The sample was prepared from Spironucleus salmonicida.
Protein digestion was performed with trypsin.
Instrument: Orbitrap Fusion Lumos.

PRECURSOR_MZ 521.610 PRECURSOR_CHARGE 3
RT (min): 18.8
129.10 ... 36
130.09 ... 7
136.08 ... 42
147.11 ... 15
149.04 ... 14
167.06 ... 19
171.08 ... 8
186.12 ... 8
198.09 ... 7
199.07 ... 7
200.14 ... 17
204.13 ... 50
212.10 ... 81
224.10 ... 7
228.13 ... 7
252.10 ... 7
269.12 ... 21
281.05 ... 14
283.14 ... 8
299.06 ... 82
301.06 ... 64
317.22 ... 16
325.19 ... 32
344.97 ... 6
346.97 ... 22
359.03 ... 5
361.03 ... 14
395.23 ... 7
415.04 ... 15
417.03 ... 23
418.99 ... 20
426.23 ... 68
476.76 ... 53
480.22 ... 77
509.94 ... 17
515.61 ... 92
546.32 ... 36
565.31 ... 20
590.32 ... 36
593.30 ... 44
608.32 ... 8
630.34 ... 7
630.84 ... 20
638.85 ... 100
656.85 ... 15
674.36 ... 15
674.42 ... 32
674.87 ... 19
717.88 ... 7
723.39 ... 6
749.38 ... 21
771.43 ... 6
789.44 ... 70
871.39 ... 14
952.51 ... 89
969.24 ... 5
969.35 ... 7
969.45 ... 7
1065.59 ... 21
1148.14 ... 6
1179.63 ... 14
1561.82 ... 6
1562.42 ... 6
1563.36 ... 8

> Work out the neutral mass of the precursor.
The calculation (m/z − 1.00728) × 3 returns 1561.808 Da.

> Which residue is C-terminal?
Lysine (K).

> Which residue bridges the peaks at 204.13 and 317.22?
The difference is 113.09, which corresponds to leucine or isoleucine (L/I), residue mass 113.08.

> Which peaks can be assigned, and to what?
y1 (147.11), y2 (204.13), y3 (317.22), y5 (546.32), y6 (674.42), y7 (789.44), y7^2+ (395.23), y8 (952.51), y8^2+ (476.76), y9 (1065.59), y10 (1179.63), y10^2+ (590.32), y11^2+ (638.85), y11^3+ (426.23), y12^2+ (674.36), y13^2+ (717.88), y1-18 (129.10), y1-17 (130.09), y2-18 (186.12), y7-18 (771.43), y11-17^2+ (630.34), b2-18 (198.09), b2-17 (199.07), b3-18 (269.12), b5-18 (480.22), b6-18 (593.30), b8-18 (871.39), precursor-18^3+ (515.61), internal-NI-28 (200.14), internal-PN (212.10), internal-NI (228.13), internal-APN (283.14), internal-PNI (325.19), Imm-Y (136.08), y12^2+ iso1 (674.87)

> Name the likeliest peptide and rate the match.
  QSAPNIYDKTQIGK (99%)